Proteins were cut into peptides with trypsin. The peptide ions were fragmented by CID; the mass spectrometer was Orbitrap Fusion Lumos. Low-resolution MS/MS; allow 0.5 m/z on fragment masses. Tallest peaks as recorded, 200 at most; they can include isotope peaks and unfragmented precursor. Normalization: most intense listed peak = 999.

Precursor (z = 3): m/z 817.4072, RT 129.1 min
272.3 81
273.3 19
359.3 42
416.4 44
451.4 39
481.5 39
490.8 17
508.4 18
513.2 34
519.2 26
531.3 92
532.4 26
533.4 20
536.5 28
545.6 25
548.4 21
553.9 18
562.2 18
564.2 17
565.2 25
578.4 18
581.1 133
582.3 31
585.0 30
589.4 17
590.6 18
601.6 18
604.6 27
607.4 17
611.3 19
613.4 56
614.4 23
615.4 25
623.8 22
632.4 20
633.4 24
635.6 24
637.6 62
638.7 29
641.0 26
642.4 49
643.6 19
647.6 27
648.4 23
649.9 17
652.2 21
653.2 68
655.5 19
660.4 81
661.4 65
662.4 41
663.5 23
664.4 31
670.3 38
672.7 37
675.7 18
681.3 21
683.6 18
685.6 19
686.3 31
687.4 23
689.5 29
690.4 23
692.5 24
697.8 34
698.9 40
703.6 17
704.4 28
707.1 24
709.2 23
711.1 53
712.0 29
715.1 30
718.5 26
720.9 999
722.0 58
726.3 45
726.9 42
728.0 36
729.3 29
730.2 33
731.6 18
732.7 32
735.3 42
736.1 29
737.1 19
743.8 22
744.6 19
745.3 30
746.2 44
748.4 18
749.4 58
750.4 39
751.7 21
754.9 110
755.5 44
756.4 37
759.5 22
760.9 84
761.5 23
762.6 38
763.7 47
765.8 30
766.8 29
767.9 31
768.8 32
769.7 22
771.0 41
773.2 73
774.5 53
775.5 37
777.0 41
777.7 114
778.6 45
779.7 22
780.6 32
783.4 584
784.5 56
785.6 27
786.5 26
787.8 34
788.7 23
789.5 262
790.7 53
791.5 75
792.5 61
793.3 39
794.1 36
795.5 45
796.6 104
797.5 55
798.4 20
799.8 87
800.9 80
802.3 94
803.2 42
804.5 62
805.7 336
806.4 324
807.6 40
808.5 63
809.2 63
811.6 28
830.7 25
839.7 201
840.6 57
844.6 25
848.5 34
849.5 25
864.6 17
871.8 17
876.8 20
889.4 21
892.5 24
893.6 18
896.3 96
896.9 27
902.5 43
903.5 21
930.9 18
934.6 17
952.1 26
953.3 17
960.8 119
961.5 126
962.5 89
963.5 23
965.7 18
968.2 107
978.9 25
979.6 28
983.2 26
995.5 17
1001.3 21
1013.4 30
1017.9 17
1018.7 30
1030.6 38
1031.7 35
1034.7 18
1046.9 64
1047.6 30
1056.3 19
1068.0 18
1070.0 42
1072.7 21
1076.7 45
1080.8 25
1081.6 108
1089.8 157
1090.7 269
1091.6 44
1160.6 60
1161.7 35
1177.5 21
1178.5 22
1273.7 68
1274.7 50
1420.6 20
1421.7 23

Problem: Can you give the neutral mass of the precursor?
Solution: The calculation (m/z − 1.00728) × 3 returns 2449.200 Da.

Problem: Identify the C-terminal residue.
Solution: Arginine [R].

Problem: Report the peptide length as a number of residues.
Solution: 19 residues long.

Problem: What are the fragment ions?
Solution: 272.3 y(2) | 359.3 y(3) | 416.4 y(4) | 531.3 y(5) | 660.4 y(6) | 902.5 y(8) | 1030.6 y(9) | 1177.5 y(10) | 802.3 y(14)(2+) | 791.5 b(4) | 848.5 b(5) | 961.5 b(6) | 1089.8 b(7) | 839.7 b(12)(2+) | 896.3 b(13)(2+) | 960.8 b(14)(2+) | 581.1 b(8)(2+) or y(10)-NH3(2+) | 532.4 y(5) iso1 | 903.5 y(8) iso1 | 962.5 b(6) iso1

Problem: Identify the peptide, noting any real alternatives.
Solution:
* (+304.21)-DLEEGIQALM(+15.99)QELEDGSPR [0.99]

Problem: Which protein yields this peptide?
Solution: Somatotropin (Gh1, P01244), residues 140 to 158.

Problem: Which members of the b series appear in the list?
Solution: b4, b5, b6, b7, b12, b13 and b14.

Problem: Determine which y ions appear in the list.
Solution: y2, y3, y4, y5, y6, y8, y9, y10 and y14.